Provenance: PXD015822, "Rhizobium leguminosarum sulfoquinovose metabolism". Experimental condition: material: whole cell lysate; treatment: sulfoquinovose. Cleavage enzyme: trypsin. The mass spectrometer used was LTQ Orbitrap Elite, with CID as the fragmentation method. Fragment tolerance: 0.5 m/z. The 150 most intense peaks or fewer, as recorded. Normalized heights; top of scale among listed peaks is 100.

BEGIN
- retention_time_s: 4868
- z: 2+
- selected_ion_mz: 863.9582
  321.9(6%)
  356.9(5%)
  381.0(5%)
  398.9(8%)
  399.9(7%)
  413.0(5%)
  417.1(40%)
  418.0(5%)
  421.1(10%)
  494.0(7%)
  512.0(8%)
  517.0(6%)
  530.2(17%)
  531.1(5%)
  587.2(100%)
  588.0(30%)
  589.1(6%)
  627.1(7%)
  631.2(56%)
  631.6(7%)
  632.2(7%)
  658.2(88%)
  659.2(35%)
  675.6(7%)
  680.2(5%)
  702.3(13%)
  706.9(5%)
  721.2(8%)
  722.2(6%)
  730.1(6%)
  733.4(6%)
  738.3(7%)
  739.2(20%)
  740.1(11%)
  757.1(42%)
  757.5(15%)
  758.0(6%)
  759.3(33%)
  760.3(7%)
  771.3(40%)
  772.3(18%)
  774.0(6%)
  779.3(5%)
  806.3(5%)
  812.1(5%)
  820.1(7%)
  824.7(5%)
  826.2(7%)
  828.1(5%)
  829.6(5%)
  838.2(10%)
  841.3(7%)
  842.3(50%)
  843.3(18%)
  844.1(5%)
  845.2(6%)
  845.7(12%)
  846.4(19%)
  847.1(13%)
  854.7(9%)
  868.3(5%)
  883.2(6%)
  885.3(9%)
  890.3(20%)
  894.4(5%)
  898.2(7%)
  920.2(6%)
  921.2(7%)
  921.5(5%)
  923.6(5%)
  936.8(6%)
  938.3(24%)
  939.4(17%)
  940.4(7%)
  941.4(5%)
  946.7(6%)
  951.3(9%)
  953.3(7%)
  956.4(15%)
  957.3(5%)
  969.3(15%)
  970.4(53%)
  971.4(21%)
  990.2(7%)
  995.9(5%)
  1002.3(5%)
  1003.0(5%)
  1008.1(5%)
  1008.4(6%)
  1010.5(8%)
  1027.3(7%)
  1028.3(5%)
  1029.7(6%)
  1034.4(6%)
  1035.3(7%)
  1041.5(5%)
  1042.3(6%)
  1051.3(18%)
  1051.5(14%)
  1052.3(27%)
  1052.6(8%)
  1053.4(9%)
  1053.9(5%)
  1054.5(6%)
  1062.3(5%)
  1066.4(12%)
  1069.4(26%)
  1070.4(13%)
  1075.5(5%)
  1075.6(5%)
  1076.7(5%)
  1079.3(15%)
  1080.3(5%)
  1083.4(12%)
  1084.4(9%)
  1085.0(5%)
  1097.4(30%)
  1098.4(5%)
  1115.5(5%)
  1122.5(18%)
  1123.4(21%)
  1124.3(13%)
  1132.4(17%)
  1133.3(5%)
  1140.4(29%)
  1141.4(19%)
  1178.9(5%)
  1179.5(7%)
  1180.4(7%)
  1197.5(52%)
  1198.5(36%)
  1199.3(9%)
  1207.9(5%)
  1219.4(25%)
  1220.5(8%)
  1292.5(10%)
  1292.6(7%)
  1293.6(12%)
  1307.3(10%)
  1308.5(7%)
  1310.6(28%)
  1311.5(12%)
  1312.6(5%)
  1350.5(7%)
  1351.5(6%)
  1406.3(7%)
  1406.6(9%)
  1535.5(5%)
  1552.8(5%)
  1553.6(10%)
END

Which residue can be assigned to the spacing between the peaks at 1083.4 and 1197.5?
A difference of 114.1 is observed; it matches asparagine (N), residue mass 114.0.

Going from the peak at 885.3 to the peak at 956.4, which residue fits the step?
Observed difference: 71.1. Matching residue: alanine (A). Residue mass: 71.0.

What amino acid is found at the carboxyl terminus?
Arginine, written R.

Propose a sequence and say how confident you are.
EDATINLQAIAGLNQR
Posterior probability: 99%
Other contenders: -

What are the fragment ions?
417.1 y3, 587.2 y5, 658.2 y6, 771.3 y7, 842.3 y8, 970.4 y9, 1083.4 y10, 1197.5 y11, 757.1 b7, 885.3 b8, 956.4 b9, 1069.4 b10, 1140.4 b11, 512.0 b5-18, 627.1 b6-17, 739.2 b7-18, 868.3 b8-17, 938.3 b9-18, 1052.3 b10-17, 1122.5 b11-18, 1123.4 b11-17, 1292.5 b13-18, 1406.6 b14-18, 530.2 y4 or b5, 1293.6 y12-17 or b13-17, 1310.6 b13 or y12, 854.7 p-18^2, 418.0 y3 isotope, 588.0 y5 isotope, 659.2 y6 isotope, 772.3 y7 isotope, 843.3 y8 isotope, 939.4 b9-18 isotope, 957.3 b9 isotope, 971.4 y9 isotope, 1070.4 b10 isotope, 1084.4 y10 isotope, 1124.3 b11-17 isotope, 1141.4 b11 isotope, 1198.5 y11 isotope